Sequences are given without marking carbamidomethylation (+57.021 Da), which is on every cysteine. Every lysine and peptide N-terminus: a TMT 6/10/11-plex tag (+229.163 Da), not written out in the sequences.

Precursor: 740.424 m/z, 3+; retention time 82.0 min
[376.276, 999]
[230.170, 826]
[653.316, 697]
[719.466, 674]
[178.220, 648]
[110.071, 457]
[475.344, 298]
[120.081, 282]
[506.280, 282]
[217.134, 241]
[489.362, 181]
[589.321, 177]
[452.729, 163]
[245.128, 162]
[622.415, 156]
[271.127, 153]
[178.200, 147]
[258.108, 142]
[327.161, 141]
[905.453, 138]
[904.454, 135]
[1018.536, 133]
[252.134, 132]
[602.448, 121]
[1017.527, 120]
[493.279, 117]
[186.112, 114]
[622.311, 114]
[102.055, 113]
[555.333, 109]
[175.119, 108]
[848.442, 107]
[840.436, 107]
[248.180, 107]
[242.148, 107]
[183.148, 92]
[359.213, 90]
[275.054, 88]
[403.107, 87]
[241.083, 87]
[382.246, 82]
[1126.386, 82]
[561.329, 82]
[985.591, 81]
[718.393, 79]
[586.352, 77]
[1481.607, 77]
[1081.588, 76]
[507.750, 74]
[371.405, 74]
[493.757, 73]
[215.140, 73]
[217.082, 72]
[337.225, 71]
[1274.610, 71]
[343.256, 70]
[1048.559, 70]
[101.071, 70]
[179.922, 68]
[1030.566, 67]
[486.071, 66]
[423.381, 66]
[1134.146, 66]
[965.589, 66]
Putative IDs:
  EFM(ox)PPGLQELIPFVK: 0.99
Calculated mass: 2218.2477 Da; Share of listed intensity explained: 48%; From protein: Serine--tRNA ligase, cytoplasmic (Sars1, P26638); Residues: 458-472; Protein's organism: Mus musculus; Residues whose order the peaks leave open: P4-L7, Q8-I11
Matched peaks:
[376.276, 999] "y1"
[230.170, 826] "intact tag"
[653.316, 697] "b3"
[719.466, 674] "y4"
[178.220, 648] "unassigned"
[110.071, 457] "unassigned"
[475.344, 298] "y2"
[120.081, 282] "F immonium"
[506.280, 282] "b2"
[217.134, 241] "unassigned"
[489.362, 181] "unassigned"
[589.321, 177] "b3-CH4SO"
[452.729, 163] "unassigned"
[245.128, 162] "unassigned"
[622.415, 156] "y3"
[271.127, 153] "unassigned"
[178.200, 147] "unassigned"
[258.108, 142] "unassigned"
[327.161, 141] "unassigned"
[905.453, 138] "unassigned"
[904.454, 135] "unassigned"
[1018.536, 133] "b7 M+1"
[252.134, 132] "internal PPG"
[602.448, 121] "unassigned"
[1017.527, 120] "b7"
[493.279, 117] "internal PPGLQ"
[186.112, 114] "unassigned"
[622.311, 114] "unassigned"
[102.055, 113] "E immonium"
[555.333, 109] "unassigned"
[175.119, 108] "unassigned"
[848.442, 107] "unassigned"
[840.436, 107] "unassigned"
[248.180, 107] "unassigned"
[242.148, 107] "unassigned"
[183.148, 92] "unassigned"
[359.213, 90] "b1"
[275.054, 88] "unassigned"
[403.107, 87] "unassigned"
[241.083, 87] "unassigned"
[382.246, 82] "unassigned"
[1126.386, 82] "unassigned"
[561.329, 82] "unassigned"
[985.591, 81] "unassigned"
[718.393, 79] "unassigned"
[586.352, 77] "unassigned"
[1481.607, 77] "unassigned"
[1081.588, 76] "b8-CH4SO"
[507.750, 74] "unassigned"
[371.405, 74] "unassigned"
[493.757, 73] "unassigned"
[215.140, 73] "unassigned"
[217.082, 72] "unassigned"
[337.225, 71] "unassigned"
[1274.610, 71] "unassigned"
[343.256, 70] "unassigned"
[1048.559, 70] "unassigned"
[101.071, 70] "Q immonium"
[179.922, 68] "unassigned"
[1030.566, 67] "unassigned"
[486.071, 66] "unassigned"
[423.381, 66] "unassigned"
[1134.146, 66] "unassigned"
[965.589, 66] "unassigned"

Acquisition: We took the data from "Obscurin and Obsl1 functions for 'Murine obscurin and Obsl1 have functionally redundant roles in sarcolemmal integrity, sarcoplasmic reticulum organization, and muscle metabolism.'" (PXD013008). The sample was prepared from Mus musculus. Recorded for this sample: run type: fraction series; material: tibialis anterior muscle. The protease here was trypsin. Fragmentation was carried out by HCD, with LTQ Orbitrap Elite as the instrument.